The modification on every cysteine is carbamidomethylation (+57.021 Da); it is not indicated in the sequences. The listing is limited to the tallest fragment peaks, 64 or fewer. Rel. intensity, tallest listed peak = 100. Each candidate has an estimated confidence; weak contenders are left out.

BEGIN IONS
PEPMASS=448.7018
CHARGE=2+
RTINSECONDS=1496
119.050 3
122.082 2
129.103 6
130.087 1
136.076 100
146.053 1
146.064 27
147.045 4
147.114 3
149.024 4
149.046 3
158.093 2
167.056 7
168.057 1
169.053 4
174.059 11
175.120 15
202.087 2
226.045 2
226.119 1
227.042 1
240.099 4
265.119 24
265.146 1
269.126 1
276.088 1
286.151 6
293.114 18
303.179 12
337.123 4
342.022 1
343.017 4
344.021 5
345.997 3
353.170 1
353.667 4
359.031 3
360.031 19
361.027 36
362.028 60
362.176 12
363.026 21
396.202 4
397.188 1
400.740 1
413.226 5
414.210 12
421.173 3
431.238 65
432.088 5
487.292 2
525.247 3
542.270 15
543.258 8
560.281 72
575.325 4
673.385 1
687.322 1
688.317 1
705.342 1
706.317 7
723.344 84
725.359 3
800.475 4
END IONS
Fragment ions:
* 175.120 = y1 +R
* 303.179 = y2 +Q
* 431.238 = y3 +Q
* 560.281 = y4 +E
* 723.344 = y5 +Y
* 362.176 = y5++
* 174.059 = b1 +(ac)-M
* 337.123 = b2 +Y
* 158.093 = y1-NH3
* 286.151 = y2-NH3
* 413.226 = y3-H2O
* 414.210 = y3-NH3
* 542.270 = y4-H2O
* 543.258 = y4-NH3
* 706.317 = y5-NH3
* 353.170 = y5-H2O++
* 353.667 = y5-NH3++
* 146.064 = a1
* 265.119 = internal YE-CO
* 293.114 = internal YE
* 421.173 = internal YEQ
* 136.076 = imm(Y)
Best candidate: (ac)-MYEQQR, probability 0.99
Modified residues: acetylation on the N-terminus
Formula: C37H57N11O13S
Error: +3.6 ppm
Explained intensity: 68%
Cleavages seen: 5 of 5
Stretches of unproven order: none

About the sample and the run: Origin (species): Homo sapiens. For digestion, trypsin was used. Fragmented by HCD.